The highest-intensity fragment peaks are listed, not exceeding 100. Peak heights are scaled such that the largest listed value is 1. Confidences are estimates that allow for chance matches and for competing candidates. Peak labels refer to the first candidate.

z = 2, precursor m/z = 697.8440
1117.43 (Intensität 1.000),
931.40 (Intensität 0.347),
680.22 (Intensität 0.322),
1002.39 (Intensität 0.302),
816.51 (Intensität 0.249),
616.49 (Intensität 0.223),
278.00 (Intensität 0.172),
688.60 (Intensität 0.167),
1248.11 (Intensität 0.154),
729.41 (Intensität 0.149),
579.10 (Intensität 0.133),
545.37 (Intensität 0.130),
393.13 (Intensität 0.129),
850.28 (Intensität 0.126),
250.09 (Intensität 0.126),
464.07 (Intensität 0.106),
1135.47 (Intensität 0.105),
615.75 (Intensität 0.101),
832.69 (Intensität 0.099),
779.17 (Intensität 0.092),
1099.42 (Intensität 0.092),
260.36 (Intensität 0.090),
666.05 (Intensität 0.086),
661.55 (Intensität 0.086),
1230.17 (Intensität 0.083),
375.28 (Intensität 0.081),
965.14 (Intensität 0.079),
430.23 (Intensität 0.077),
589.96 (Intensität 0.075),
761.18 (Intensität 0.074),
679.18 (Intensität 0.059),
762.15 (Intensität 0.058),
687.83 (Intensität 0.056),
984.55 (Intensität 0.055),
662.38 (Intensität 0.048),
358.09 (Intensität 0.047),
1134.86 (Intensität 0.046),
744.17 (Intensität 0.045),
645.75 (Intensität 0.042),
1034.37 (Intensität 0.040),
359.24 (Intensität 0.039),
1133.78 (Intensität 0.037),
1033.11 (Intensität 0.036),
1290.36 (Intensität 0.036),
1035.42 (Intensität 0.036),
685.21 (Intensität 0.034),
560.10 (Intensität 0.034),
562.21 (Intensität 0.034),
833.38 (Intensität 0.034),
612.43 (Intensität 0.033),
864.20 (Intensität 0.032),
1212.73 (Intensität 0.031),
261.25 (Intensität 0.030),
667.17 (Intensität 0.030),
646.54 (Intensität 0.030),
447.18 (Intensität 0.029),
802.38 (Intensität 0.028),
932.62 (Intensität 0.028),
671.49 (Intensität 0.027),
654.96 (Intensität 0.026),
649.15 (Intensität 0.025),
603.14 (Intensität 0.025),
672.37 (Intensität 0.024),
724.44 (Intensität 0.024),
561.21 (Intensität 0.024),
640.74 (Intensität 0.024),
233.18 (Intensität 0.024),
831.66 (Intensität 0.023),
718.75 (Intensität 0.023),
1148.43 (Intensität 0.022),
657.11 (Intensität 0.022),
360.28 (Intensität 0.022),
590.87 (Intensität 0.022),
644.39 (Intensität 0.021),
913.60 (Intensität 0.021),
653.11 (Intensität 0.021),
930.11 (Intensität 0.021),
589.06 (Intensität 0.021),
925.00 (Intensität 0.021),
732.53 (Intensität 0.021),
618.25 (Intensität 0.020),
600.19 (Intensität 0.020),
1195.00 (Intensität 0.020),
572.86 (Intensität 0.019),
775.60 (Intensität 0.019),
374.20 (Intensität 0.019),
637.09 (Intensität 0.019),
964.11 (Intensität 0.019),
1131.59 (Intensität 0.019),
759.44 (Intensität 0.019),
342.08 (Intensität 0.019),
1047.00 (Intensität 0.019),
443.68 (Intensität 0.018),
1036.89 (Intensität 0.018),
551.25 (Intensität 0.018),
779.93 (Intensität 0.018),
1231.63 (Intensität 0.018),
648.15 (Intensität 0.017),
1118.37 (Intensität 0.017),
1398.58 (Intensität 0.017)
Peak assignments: [(250.09, "a2"), (278.00, "b2"), (375.28, "b3-18"), (393.13, "b3"), (430.23, "y4"), (447.18, "b4-17"), (464.07, "b4"), (545.37, "y5"), (562.21, "b5-17"), (579.10, "b5"), (616.49, "y6"), (640.74, "y12^2"), (649.15, "b6-17"), (666.05, "b6"), (667.17, "b6 13C"), (688.60, "p-18^2"), (729.41, "y7"), (761.18, "b7-18"), (779.17, "b7"), (816.51, "y8"), (833.38, "b8-17"), (850.28, "b8"), (931.40, "y9"), (965.14, "b9"), (984.55, "y10-18"), (1002.39, "y10"), (1099.42, "y11-18"), (1117.43, "y11"), (1135.47, "b11")]
Best hit: NYDADSLADGIIK - near certain
Monoisotopic mass: 1393.6725 Da
Cleavages seen: 10 of 12
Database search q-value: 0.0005

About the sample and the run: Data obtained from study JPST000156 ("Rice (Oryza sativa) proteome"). The sample under study is from Oryza sativa. Sample details: material: undifferentiated cultured cells; extract: tryptic digest; fraction: SCX fraction 1. enzyme=trypsin. Instrument | LTQ Orbitrap. Fragment m/z values are accurate only to about 0.5.